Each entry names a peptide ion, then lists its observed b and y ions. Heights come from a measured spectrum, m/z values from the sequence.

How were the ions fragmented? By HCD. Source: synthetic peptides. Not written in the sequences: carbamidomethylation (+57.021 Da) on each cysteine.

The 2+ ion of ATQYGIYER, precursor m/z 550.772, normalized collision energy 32
[173.092] 16 (b2+)
[175.119] 18 (y1+)
[301.151] 9 (b3+)
[304.162] 8 (y2+)
[464.214] 2 (b4+)
[464.730] 1 (y7++)
[467.225] 46 (y3+)
[521.235] 1 (b5+)
[580.309] 12 (y4+)
[637.330] 98 (y5+)
[800.394] 100 (y6+)
[928.452] 34 (y7+)

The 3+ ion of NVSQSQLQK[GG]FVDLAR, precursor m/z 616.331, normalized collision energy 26
[175.119] 3 (y1+)
[214.119] 23 (b2+)
[246.156] 3 (y2+)
[301.151] 2 (b3+)
[359.240] 5 (y3+)
[474.267] 13 (y4+)
[481.775] 6 (y7++)
[545.804] 2 (y8++)
[564.294] 1 (b9++)
[573.336] 10 (y5+)
[602.346] 4 (y9++)
[666.375] 3 (y10++)
[709.891] 17 (y11++)
[720.404] 14 (y6+)
[757.384] 2 (b7+)
[773.920] 5 (y12++)
[817.436] 100 (y13++)
[866.971] 2 (y14++)
[885.442] 1 (b8+)
[962.542] 6 (y7+)
[1090.600] 5 (y8+)
[1203.684] 3 (y9+)
[1418.775] 2 (y11+)

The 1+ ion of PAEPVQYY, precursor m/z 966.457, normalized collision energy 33
[169.097] 34 (b2+)
[182.081] 24 (y1+)
[298.140] 100 (b3+)
[345.145] 8 (y2+)
[395.193] 36 (b4+)
[473.203] 13 (y3+)
[494.261] 31 (b5+)
[572.271] 3 (y4+)
[622.320] 29 (b6+)
[669.324] 46 (y5+)
[785.383] 13 (b7+)
[798.367] 3 (y6+)

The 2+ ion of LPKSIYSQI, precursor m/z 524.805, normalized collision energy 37
[132.102] 100 (y1+)
[211.144] 20 (b2+)
[260.160] 15 (y2+)
[339.239] 30 (b3+)
[347.193] 32 (y3+)
[426.271] 65 (b4+)
[539.355] 26 (b5+)
[702.419] 53 (b6+)
[789.451] 36 (b7+)
[838.467] 14 (y7+)
[917.509] 20 (b8+)
[935.520] 28 (y8+)

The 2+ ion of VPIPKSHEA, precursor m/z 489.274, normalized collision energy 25
[197.128] 29 (b2+)
[219.098] 2 (y2+)
[310.213] 20 (b3+)
[334.672] 5 (y6++)
[356.156] 2 (y3+)
[380.229] 2 (b7++)
[391.214] 9 (y7++)
[439.740] 89 (y8++)
[443.188] 3 (y4+)
[444.751] 17 (b8++)
[571.283] 2 (y5+)
[668.336] 100 (y6+)
[759.451] 5 (b7+)
[781.420] 20 (y7+)
[878.473] 11 (y8+)

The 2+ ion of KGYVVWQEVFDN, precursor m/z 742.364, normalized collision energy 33
[133.061] 100 (y1+)
[186.124] 3 (b2+)
[248.088] 100 (y2+)
[349.187] 10 (b3+)
[367.205] 6 (b6++)
[395.156] 41 (y3+)
[431.235] 10 (b7++)
[448.255] 43 (b4+)
[494.225] 5 (y4+)
[495.756] 9 (b8++)
[547.324] 70 (b5+)
[623.267] 2 (y5+)
[733.403] 26 (b6+)
[751.326] 1 (y6+)
[861.462] 19 (b7+)
[937.405] 2 (y7+)
[990.504] 48 (b8+)
[1089.573] 32 (b9+)
[1236.641] 7 (b10+)
[1351.668] 2 (b11+)

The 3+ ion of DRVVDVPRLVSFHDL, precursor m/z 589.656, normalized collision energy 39
[132.102] 13 (y1+)
[247.129] 14 (y2+)
[272.135] 16 (b2+)
[371.204] 4 (b3+)
[384.188] 18 (y3+)
[469.264] 21 (b8++)
[470.272] 23 (b4+)
[525.806] 7 (b9++)
[542.301] 1 (y9++)
[575.341] 14 (b10++)
[585.299] 100 (b5+)
[591.835] 5 (y10++)
[618.288] 1 (y5+)
[618.857] 70 (b11++)
[684.367] 20 (b6+)
[692.391] 74 (b12++)
[760.920] 4 (b13++)
[818.434] 1 (b14++)
[1236.706] 2 (b11+)